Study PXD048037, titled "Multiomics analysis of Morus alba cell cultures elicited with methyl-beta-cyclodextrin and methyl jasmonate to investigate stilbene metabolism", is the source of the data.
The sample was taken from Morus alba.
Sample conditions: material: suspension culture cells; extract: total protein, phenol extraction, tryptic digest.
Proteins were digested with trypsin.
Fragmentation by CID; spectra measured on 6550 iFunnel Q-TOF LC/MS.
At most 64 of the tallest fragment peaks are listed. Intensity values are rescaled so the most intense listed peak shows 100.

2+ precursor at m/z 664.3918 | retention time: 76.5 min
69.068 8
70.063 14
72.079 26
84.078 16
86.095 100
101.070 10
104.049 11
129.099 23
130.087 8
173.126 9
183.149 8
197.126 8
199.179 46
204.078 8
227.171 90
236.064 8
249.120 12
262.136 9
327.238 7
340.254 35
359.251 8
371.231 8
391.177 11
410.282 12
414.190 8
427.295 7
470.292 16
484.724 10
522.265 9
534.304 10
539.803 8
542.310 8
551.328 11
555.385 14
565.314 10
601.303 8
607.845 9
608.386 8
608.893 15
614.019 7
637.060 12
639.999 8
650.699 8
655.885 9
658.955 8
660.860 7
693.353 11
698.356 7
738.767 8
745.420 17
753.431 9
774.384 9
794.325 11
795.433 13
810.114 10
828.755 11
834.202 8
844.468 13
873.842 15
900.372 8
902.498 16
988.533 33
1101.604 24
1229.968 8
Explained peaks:
ion	m/z
y2 +DK	262.136
y3 +E	391.177
y8	844.468
y10 +SG	988.533
y11 +I	1101.604
y12(2+) +L	607.845
b2 +LL	227.171
b3 +I	340.254
y1-18	129.099
y1-17	130.087
a2	199.179
prec-17(2+)	655.885
Imm-V	72.079
Imm-K-17	84.078
Imm-L/I	86.095
Peptide: LLISGVGALIEDK, 99%
Modifications: none; Calculated mass: 1326.7759 Da; Precursor mass error: -5.1 ppm; Specificity: one end was not made by the enzyme; Residues whose order the peaks leave open: S4-G5, V6-I10, D12-K13